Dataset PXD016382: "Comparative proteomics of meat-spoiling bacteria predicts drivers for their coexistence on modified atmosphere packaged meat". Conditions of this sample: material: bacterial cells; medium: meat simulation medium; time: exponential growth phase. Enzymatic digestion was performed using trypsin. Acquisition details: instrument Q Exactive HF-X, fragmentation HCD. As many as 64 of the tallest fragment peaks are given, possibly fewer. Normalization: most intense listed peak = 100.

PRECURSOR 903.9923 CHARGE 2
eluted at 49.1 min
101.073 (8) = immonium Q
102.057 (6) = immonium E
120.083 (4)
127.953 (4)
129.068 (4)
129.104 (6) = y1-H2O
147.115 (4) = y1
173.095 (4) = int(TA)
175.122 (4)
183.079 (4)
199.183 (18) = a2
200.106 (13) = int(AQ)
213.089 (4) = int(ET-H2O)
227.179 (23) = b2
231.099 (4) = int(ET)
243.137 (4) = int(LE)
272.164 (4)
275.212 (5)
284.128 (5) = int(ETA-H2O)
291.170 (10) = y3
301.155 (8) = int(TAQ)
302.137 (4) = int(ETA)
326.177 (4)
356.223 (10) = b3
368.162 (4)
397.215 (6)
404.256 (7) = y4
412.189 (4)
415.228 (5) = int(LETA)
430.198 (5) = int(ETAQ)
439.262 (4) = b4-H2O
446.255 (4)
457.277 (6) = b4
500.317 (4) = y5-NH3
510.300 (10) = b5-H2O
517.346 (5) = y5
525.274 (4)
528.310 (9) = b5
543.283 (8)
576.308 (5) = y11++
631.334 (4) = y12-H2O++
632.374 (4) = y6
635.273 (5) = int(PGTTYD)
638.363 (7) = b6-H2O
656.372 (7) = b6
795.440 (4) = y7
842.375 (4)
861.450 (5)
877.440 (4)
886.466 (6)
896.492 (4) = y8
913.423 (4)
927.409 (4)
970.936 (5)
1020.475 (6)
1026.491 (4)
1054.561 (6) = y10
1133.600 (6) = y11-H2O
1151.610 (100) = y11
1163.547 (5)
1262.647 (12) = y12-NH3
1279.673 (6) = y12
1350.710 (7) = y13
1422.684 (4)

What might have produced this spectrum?
LLETAQPGTTYDIIGSK
Confidence: secure